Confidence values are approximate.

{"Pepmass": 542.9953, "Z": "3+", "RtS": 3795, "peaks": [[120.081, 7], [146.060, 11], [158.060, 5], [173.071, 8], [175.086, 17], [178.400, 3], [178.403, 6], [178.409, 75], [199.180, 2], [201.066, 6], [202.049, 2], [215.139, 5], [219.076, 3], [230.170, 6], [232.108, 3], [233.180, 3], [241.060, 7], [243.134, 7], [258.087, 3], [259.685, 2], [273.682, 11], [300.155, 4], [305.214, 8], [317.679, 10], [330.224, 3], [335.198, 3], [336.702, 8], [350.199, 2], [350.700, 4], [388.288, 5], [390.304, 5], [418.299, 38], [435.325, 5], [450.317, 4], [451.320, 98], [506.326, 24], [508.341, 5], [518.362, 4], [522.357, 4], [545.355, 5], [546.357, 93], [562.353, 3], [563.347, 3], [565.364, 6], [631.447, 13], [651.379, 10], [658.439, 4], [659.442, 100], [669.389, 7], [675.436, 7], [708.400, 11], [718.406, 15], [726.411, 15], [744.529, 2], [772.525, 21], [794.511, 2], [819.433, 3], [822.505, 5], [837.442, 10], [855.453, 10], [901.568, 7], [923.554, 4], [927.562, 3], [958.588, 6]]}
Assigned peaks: y1 +K(tmtpro) 451.320, y2 +W(diox) 669.389, y2^2+ 335.198, y3 +G 726.411, y4 +E 855.453, b1 +(tmtpro)-I 418.299, b2 +Q 546.357, b3 +I 659.442, b4 +L 772.525, b5 +E 901.568, b6 +G 958.588, y2-H2O 651.379, y3-H2O 708.400, y4-H2O 837.442, a1 390.304, a2 518.362, a3 631.447, a4 744.529, int LE-CO 215.139, int LE 243.134, int LEG 300.155, tag ion 305.214
First choice: (tmtpro)-IQILEGW(diox)K(tmtpro) [0.90]
Modifications: a TMTpro tag on the N-terminus, dioxidation on W7 and a TMTpro tag on K8
Elemental formula: C63[13C]14H125N13[15N]4O20
Mass error: +0.2 ppm
Share of listed intensity explained: 60%
Bond coverage: 7 of 7
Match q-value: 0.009
Source protein: NAD(P)H dehydrogenase [quinone] 1 (NQO1, P15559)
Residues whose order the peaks leave open: none

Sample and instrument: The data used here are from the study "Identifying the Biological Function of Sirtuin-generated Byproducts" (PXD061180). Sample species: Homo sapiens. Recorded for this sample: strain: HCT116; material: cell lysate; extract: soluble fraction after 48-58 °C heat gradient; multiplexed treatments: water control, O-acetyl-ADP-ribose, ADP-ribose, nicotinamide, NAD, AMP (1 mM each). Digestion enzyme: trypsin. Fragmentation: HCD; instrument: Orbitrap Fusion Lumos.